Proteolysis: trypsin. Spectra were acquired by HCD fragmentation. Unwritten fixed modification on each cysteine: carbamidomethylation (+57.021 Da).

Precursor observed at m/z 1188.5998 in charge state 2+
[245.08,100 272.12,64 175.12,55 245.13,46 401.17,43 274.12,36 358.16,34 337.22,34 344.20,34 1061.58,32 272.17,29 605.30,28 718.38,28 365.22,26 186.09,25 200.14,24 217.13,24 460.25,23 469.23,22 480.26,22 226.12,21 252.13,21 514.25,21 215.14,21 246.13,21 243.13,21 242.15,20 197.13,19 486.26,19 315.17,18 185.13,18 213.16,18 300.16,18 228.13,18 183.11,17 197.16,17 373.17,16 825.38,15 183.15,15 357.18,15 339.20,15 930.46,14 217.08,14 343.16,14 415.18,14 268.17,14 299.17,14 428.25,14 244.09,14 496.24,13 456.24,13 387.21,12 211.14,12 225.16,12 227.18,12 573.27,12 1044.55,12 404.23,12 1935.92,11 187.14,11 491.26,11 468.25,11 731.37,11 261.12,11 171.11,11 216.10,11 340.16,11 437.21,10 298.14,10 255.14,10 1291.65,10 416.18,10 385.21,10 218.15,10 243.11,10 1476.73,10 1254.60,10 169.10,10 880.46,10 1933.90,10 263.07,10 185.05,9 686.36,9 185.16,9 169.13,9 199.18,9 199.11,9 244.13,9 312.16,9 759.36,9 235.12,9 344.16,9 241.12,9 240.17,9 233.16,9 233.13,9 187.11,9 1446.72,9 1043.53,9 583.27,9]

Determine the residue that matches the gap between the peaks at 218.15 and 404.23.
A gap of 186.08 fits tryptophan (W), residue mass 186.08.

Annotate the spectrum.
[(218.15, "y2 +AK"), (404.23, "y3 +W"), (491.26, "y4 +S"), (605.30, "y5 +N"), (718.38, "y6 +L"), (1061.58, "y9 +PFV"), (1476.73, "y13"), (272.12, "b3 +GVD"), (401.17, "b4 +E"), (514.25, "b5 +I"), (200.14, "y2-H2O"), (387.21, "y3-NH3"), (1044.55, "y9-NH3"), (686.36, "y12-H2O++"), (496.24, "b5-H2O"), (244.13, "a3"), (373.17, "a4"), (486.26, "a5")]

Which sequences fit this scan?
- GVDEIICISVNDPFVLNSWAK	0.99

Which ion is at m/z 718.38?
m/z 718.38 represents y6, namely the last 6 residues (LNSWAK), charge 1+.